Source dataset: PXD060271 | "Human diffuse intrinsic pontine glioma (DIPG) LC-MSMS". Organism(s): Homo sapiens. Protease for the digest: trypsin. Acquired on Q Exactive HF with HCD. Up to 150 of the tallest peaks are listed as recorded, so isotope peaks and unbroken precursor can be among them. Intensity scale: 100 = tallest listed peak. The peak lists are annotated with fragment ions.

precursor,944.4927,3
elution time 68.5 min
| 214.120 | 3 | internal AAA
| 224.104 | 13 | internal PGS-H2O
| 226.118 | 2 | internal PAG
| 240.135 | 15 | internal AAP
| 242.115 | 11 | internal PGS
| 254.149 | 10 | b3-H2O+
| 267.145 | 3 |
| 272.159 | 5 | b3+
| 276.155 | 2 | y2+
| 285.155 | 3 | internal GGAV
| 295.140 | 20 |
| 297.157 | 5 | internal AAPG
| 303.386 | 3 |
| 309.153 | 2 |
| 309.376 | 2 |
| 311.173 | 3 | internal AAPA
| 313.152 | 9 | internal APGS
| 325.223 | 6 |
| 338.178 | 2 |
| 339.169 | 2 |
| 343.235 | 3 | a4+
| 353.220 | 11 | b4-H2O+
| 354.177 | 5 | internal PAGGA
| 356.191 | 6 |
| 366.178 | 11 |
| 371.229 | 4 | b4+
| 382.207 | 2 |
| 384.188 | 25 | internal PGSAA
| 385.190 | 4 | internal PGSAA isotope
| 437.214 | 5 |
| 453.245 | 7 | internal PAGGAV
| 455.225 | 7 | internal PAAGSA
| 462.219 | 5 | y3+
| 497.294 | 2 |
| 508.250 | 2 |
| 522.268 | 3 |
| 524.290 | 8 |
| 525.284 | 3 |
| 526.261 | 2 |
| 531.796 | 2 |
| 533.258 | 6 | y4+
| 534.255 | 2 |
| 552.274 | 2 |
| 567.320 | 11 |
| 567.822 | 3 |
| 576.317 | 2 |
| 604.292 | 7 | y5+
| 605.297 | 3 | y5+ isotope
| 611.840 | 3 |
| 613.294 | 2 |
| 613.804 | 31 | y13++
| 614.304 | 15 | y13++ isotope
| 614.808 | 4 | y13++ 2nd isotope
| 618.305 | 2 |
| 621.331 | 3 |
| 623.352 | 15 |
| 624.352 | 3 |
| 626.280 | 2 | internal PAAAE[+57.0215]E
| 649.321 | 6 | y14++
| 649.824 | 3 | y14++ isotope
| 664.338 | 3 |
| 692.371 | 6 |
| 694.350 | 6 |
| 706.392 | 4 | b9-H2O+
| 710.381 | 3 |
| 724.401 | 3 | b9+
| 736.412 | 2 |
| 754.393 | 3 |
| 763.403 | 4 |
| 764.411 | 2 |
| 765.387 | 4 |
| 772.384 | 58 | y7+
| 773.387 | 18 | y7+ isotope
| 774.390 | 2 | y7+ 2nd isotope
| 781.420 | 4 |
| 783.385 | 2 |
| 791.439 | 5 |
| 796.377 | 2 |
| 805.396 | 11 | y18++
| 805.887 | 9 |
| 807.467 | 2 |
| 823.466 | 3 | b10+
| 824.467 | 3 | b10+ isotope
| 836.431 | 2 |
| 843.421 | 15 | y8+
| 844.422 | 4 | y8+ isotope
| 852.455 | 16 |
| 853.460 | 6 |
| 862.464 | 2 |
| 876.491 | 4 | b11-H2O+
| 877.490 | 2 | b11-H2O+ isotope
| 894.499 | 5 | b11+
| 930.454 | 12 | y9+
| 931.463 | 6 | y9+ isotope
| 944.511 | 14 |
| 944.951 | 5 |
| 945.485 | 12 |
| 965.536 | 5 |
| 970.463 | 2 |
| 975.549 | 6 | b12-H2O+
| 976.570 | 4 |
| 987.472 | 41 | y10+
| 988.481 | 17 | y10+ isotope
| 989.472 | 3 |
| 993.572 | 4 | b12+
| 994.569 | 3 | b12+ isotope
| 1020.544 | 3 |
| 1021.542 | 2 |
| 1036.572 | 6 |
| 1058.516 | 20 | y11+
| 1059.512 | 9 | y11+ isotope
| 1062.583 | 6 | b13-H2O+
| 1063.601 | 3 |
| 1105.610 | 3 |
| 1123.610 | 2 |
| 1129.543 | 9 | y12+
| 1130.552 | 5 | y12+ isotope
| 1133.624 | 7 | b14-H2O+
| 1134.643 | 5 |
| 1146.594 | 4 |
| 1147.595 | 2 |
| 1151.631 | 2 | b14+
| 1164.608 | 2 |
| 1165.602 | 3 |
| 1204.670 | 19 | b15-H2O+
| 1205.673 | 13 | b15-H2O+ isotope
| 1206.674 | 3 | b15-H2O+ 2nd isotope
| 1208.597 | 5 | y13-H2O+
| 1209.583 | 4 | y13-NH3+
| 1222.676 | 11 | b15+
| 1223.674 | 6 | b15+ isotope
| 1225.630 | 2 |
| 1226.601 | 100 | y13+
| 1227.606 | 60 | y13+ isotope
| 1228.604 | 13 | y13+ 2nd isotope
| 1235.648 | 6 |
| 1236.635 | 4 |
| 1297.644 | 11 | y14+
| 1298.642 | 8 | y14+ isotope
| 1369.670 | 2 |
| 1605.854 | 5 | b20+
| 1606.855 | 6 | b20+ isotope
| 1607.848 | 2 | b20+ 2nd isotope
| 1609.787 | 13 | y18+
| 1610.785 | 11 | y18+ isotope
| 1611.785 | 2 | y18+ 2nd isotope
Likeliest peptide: LASVPAGGAVAVSAAPGSAAPAAGSAPAAAE[+57.0215]EK [85%]; LASVPAGGAVAVSAAPGSAAPAAGSAPAAAEE[+57.0215]K [5%]
Localization is not certain.
Mods: carbamidomethylation on E31
Calculated monoisotopic mass: 2830.4461 Da
Matched intensity: 72%
Bond coverage: 20 of 32
Protein: Large ribosomal subunit protein P2 (RPLP2, P05387)
Order not fixed by the main ion series: L1-S3, P5-A9, S13-A14, P16-A19, P27-A28, E32-K33